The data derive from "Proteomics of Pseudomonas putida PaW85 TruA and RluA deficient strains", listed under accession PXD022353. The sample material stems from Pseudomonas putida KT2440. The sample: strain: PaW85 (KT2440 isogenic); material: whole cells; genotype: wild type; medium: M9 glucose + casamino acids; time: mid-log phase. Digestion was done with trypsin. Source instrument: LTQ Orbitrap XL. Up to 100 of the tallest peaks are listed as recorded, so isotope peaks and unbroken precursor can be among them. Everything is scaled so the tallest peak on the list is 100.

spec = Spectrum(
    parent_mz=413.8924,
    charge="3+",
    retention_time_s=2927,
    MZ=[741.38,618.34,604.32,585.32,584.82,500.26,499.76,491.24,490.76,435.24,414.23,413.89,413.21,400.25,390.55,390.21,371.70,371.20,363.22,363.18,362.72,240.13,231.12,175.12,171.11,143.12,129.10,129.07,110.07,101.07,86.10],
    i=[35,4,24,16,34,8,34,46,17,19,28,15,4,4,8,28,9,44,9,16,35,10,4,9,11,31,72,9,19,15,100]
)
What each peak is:
  175.12 y1
  363.18 y3
  491.24 y4
  604.32 y5
  741.38 y6
  435.24 y7++
  499.76 y8++
  584.82 y10++
  390.21 y10+++
  129.07 b2
  371.20 b4
  490.76 y8-H2O++
  618.34 b6-H2O
  101.07 a2
  413.89 precursor+++
  143.12 int. GI-CO
  171.11 int. GI
  86.10 immonium L/I
  110.07 immonium H
  390.55 y10+++ 13C
  500.26 y8++ 13C
  585.32 y10++ 13C
Putative peptide: AGIEKHIQGMR, 0.99
PTMs: none
Formula: C52H90N18O15S
Intensity explained: 76%
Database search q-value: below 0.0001
Protein: Bifunctional protein PutA (putA, Q88D80)
Residues: 964-974
Measured neutral mass: 1238.655 Da
Residues whose order the peaks leave open: G9-M10